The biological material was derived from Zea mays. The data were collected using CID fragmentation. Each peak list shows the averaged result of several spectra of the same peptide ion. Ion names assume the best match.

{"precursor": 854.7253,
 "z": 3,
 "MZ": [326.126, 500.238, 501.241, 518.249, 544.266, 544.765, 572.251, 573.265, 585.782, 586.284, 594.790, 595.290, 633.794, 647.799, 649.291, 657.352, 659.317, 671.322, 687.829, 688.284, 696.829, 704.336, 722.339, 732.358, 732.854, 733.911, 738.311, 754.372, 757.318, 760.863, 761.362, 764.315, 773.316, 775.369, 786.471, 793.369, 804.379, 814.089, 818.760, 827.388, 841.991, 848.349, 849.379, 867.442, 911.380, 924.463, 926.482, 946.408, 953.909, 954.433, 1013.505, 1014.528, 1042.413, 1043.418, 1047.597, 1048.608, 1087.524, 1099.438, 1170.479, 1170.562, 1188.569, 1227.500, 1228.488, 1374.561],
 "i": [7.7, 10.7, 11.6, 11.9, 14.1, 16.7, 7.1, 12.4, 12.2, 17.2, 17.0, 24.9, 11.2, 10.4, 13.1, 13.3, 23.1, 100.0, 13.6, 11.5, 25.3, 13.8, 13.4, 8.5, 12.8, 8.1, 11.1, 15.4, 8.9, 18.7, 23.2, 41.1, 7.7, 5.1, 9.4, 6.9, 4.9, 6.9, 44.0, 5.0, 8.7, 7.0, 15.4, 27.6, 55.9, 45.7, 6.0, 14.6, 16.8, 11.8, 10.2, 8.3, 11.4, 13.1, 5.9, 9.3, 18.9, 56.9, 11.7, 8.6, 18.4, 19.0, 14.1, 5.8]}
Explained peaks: b3+ (326.126) | y4-H2O+ (500.238) | y4+ (518.249) | b10++ (544.266) | b10++ 13C (544.765) | b5+ (572.251) | b11-H2O++ (585.782) | b11-H2O++ 13C (586.284) | b11++ (594.790) | b11++ 13C (595.290) | y5+ (649.291) | b12-H2O++ (659.317) | b6+ (671.322) | b13-H2O++ (687.829) | b13++ (696.829) | b14++ (732.358) | b14++ 13C (732.854) | y13++ (738.311) | b15++ (760.863) | b15++ 13C (761.362) | y6+ (764.315) | y15++ (848.349) | b8+ (867.442) | y7+ (911.380) | b9+ (924.463) | y17++ (946.408) | y8+ (1042.413) | y8+ 13C (1043.418) | b10+ (1087.524) | y9+ (1099.438) | y10+ (1170.479) | b11-H2O+ (1170.562) | b11+ (1188.569) | y11+ (1227.500) | y11+ 13C (1228.488) | y12+ (1374.561)
Candidate sequences: {"HGMVFVPVGYTFGAGMFDMDEVR": "almost certain"}
Mods: none
Molecular formula: C116H168N28O32S3
Calculated monoisotopic mass: 2561.1542 Da
Order not fixed by the main ion series: H1-M3, V4-F5, P7-V8, D20-R23